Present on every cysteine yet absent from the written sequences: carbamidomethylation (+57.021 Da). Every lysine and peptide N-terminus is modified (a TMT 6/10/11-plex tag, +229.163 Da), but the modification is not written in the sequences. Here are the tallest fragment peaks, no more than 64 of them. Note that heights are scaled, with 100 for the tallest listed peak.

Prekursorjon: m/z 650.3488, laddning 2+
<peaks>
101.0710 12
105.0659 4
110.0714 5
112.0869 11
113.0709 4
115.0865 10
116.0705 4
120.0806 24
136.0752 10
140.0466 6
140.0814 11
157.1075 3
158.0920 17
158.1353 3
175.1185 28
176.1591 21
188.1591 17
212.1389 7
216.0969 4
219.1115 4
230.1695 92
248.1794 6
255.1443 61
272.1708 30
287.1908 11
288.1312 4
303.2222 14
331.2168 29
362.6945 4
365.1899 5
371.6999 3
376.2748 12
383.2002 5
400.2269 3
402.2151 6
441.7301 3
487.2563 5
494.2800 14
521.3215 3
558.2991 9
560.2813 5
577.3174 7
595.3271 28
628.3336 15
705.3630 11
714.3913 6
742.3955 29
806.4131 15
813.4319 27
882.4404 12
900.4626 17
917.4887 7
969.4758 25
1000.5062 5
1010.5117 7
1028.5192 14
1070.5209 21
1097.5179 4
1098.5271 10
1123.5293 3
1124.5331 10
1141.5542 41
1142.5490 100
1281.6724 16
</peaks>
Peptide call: TYTFASQPR
Certainty: 99%
Modifications: only the fixed ones | Molecular formula: C56[13C]4H91N14[15N]O17 | Explained intensity: 58% | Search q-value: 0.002 | Taxon: Nematostella vectensis | Stretches of unproven order: none
Fragment annotation:
| m/z | ion |
|---|---|
| 175.12 | y1 |
| 272.17 | y2 |
| 400.23 | y3 |
| 487.26 | y4 |
| 558.30 | y5 |
| 705.36 | y6 |
| 806.41 | y7 |
| 969.48 | y8 |
| 331.22 | b1 |
| 494.28 | b2 |
| 595.33 | b3 |
| 742.40 | b4 |
| 813.43 | b5 |
| 900.46 | b6 |
| 1028.52 | b7 |
| 157.11 | y1-H2O |
| 158.09 | y1-NH3 |
| 255.14 | y2-NH3 |
| 383.20 | y3-NH3 |
| 577.32 | b3-H2O |
| 1010.51 | b7-H2O |
| 303.22 | a1 |
| 216.10 | internal SQ |
| 219.11 | internal FA |
| 101.07 | Q immonium |
| 112.09 | R-NH3 immonium |
| 120.08 | F immonium |
| 136.08 | Y immonium |
| 230.17 | tag ion |

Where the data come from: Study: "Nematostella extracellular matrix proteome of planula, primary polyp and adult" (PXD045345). The sample was sourced from Nematostella vectensis. Recorded for this sample: material: decellularized mesoglea (extracellular matrix). The protease here was trypsin. Instrument used: Q Exactive.